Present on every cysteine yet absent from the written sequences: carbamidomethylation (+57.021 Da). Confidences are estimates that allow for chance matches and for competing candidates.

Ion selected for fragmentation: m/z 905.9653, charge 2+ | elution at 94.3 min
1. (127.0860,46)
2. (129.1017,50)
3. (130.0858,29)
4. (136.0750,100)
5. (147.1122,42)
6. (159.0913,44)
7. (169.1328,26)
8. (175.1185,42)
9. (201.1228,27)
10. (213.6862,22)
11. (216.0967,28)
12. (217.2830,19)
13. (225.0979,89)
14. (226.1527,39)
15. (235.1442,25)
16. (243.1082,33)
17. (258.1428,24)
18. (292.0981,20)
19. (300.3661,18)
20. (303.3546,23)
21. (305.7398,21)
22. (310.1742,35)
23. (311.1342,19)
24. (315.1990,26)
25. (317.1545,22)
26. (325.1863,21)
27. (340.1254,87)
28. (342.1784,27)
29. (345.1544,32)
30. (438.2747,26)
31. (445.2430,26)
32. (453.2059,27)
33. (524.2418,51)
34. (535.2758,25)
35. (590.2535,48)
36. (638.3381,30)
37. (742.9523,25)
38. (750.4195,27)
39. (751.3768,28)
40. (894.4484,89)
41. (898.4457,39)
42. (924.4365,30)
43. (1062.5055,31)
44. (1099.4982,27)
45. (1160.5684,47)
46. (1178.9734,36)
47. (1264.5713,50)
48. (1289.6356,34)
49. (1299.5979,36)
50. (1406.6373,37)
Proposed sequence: HSDIALNFYVQNVYK
Posterior probability: 90%
Modifications: none
Chemical formula: C84H123N21O24
Calculated mass: 1809.9050 Da
Mass error: +6.1 ppm
Matched intensity: 38%
Bond coverage: 10 of 14
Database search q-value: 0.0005
Source protein: UspA domain-containing protein (MEDL_60916, A0A8S3UYX3)
Residues: 21-35
Labelled peaks: 129.1017: y1-H2O+ | 130.0858: y1-NH3+ | 136.0750: Y immonium | 147.1122: y1+ | 225.0979: b2+ | 310.1742: y2+ | 340.1254: b3+ | 342.1784: VQN internal | 453.2059: b4+ | 524.2418: b5+ | 750.4195: y6+ | 751.3768: b7+ | 898.4457: b8+ | 1160.5684: b10+

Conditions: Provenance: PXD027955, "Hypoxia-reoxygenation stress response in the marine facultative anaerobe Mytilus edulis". The sample was obtained from Mytilus edulis. Sample conditions: material: digestive gland mitochondria; extract: phosphoprotein enrichment; treatment: normoxic control. Protein digestion was performed with trypsin. MS/MS acquired on Q Exactive.